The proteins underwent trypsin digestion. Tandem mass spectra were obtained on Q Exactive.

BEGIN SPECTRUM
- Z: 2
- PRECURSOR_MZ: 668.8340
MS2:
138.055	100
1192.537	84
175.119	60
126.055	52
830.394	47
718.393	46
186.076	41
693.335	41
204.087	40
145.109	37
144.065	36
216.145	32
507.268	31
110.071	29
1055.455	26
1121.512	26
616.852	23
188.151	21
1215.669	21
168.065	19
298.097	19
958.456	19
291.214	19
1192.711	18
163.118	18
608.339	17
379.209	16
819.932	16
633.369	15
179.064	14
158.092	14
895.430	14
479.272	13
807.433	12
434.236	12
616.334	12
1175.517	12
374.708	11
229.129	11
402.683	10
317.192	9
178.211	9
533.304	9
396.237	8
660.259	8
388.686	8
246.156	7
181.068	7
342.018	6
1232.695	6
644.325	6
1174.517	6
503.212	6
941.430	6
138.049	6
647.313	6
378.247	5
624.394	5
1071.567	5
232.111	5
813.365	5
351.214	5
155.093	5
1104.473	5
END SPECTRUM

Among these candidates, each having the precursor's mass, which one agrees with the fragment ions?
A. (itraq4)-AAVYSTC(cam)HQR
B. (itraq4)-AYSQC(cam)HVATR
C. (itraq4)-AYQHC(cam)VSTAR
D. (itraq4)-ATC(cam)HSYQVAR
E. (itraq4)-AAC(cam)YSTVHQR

The answer is C, (itraq4)-AYQHC(cam)VSTAR. Count the b and y ions that match: 3 for A, 5 for B, 13 for C, 5 for D and 3 for E.

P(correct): 99%
Fragment annotation: y1 175.119, y2 246.156, y4 434.236, y5 533.304, y6 693.335, y7 830.394, y8 958.456, y9 1121.512, b1 216.145, b2 379.209, b3 507.268, b4 644.325, b5^2 402.683, y1-17 158.092, y2-17 229.129, y7-17 813.365, y8-17 941.430, a1 188.151, a2 351.214, a3 479.272, a4 616.334, imm. H 110.071, whole tag 145.109